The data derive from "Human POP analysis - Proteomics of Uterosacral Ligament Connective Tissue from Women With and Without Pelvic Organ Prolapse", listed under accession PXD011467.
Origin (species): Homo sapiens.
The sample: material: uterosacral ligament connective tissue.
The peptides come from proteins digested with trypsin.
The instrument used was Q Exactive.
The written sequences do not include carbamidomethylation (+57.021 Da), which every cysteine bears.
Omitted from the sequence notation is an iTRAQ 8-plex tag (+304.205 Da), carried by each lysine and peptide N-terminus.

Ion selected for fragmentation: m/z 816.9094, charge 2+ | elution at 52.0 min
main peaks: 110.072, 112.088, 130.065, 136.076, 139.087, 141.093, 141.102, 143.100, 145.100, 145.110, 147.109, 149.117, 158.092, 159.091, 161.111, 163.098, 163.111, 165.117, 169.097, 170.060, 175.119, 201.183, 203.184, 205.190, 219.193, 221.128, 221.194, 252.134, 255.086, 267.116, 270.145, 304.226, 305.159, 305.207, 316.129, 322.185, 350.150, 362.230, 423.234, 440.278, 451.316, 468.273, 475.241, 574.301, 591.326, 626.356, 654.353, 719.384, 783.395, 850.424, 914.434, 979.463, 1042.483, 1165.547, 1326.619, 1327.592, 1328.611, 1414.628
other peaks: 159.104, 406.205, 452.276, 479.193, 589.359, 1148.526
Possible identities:
1. YWEMQPATFR | 99%
Error: -1.9 ppm
Protein's organism: Homo sapiens
Neutral mass: 1631.804 Da
Explained peaks: b1 = 468.273; y1 = 175.119; y9 = 1165.547; y5 = 591.326; y7 = 850.424; a1 = 440.278; immonium W = 159.091; y8 = 979.463; y5-NH3 = 574.301; b3 = 783.395; int PA-CO = 141.102; y1-NH3 = 158.092; immonium Y = 136.076; int PAT = 270.145; b5 = 1042.483; y6 = 719.384; int PA = 169.097; y2-NH3 = 305.159; a2 = 626.356; immonium R-NH3 = 112.088; b2 = 654.353; int PAT-H2O = 252.134; int WE = 316.129; y2 = 322.185; b4 = 914.434; y3 = 423.234; y3-NH3 = 406.205; y9-NH3 = 1148.526